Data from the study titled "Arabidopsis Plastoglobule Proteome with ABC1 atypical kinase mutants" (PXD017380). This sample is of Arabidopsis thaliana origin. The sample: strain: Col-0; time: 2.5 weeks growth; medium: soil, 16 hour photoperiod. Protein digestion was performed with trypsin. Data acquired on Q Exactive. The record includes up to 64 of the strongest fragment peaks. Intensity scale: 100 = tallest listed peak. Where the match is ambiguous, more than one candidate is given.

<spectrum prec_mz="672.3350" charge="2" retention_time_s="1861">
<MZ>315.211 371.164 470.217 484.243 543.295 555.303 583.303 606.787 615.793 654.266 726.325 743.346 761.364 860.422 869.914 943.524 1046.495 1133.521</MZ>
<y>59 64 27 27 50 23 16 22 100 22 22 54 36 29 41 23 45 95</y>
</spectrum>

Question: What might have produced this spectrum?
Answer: IPSGEVW(diox)GGNPAK
Certainty: 90%

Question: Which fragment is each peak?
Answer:
mz,ion
543.295,y6
761.364,y7
860.422,y8
1046.495,y10
1133.521,y11
615.793,y12++
484.243,b5
583.303,b6
606.787,y12-H2O++

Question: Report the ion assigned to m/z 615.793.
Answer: The peak at m/z 615.793 is y12++: the last 12 residues (PSGEVWGGNPAK), charge 2+.

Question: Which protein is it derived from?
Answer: Gamma carbonic anhydrase 2, mitochondrial (GAMMACA2, Q9C6B3), residues 175 to 187; number of other genes with the same peptide: 1.